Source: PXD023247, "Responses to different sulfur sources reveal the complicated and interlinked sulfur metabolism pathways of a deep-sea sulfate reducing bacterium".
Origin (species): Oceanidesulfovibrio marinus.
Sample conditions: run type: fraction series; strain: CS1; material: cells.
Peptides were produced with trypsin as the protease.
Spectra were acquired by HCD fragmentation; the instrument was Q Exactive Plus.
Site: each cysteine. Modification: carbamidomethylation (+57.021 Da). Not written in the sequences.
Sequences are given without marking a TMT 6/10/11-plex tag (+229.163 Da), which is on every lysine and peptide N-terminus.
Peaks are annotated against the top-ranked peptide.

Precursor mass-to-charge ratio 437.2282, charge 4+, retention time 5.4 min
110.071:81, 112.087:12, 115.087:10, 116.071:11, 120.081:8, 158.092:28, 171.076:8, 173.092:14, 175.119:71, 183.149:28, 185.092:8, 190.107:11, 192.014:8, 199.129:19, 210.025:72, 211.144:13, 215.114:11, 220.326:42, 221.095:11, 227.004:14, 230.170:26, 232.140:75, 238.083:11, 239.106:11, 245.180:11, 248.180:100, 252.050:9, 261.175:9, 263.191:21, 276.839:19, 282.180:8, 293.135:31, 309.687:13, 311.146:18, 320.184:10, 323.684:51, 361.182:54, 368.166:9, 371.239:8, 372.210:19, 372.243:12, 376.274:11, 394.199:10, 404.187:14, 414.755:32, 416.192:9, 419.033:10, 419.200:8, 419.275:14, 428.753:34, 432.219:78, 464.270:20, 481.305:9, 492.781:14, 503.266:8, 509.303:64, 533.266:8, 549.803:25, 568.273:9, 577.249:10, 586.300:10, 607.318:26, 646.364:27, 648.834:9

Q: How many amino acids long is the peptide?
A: It has 15 residues.

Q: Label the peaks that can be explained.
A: 175.119: y1 +R; 232.140: y2 +G; 361.182: y3 +E; 432.219: y4 +A; 533.266: y5 +T; 372.243: b2 +AA; 509.303: b3 +H; 646.364: b4 +H; 323.684: b4++; 372.210: b5++ +P; 428.753: b6++ +I; 464.270: b7++ +A; 492.781: b8++ +G; 549.803: b9++ +N; 607.318: b10++ +D; 158.092: y1-NH3; 215.114: y2-NH3; 648.834: b11-H2O++; 481.305: a3; 173.092: internal-TA; 183.149: internal-PI-CO; 211.144: internal-PI; 282.180: internal-PIA; 568.273: internal-PIAGND; 110.071: imm. H; 112.087: imm. R-NH3; 230.170: whole tag

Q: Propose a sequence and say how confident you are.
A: AAHHPIAGNDTAEGR
Match confidence: 0.99
Alternative assignments: -

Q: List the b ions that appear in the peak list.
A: b2, b3, b4, b5, b6, b7, b8, b9 and b10.